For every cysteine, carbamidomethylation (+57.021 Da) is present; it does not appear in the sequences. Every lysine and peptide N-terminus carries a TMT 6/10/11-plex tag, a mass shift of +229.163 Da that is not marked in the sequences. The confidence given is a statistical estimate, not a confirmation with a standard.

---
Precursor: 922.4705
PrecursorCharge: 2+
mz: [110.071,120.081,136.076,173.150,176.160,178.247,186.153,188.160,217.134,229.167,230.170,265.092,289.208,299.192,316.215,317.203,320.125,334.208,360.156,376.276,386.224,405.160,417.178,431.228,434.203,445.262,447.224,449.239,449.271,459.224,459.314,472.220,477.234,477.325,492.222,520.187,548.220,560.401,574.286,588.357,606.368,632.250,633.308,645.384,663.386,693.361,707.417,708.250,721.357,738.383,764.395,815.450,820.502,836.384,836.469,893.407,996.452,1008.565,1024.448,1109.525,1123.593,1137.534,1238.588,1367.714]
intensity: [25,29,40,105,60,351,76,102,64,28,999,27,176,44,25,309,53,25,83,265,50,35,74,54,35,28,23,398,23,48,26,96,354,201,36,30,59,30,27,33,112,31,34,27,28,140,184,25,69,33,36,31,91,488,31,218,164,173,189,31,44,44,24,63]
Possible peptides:
1. SCPFDGMITETK (confidence 99%)
Modified residues: only the fixed ones | Formula: C74[13C]8H132N16[15N]2O25S2 | Monoisotopic mass: 1842.9262 Da | Precursor mass error: +0.2 ppm | Intensity explained: 76% | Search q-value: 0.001 | Termini: one end was not made by the enzyme | Order taken from the database: none
Peaks accounted for: F immonium at 120.081, intact tag at 230.170, a(1) at 289.208, b(1) at 317.203, FDG internal at 320.125, PFD internal at 360.156, y(1) at 376.276, CPF internal at 405.160, PFDG internal at 417.178, a(2) at 449.239, b(2)-H2O at 459.224, y(2)-H2O at 459.314, b(2) at 477.234, y(2) at 477.325, CPFD internal at 520.187, PFDGM internal at 548.220, b(3) at 574.286, y(3)-H2O at 588.357, y(3) at 606.368, a(4) at 693.361, y(4) at 707.417, b(4) at 721.357, y(5) at 820.502, b(5) at 836.384, b(6) at 893.407, a(7) at 996.452, y(7) at 1008.565, b(7) at 1024.448, y(8) at 1123.593, b(8) at 1137.534, b(9) at 1238.588, y(10) at 1367.714

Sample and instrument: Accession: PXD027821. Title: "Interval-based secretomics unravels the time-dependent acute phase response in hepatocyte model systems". The sample originates from Homo sapiens. Secretomes dried, processed by SP3, digested with trypsin/LysC, TMT-labelled, pooled, high-pH reversed-phase fractionated into 8 fractions; nanoLC C18 50 cm, DDA on Q Exactive Plus or Orbitrap Fusion Lumos. Sample details: material: secretome (cell culture supernatant). Digestion enzyme: trypsin.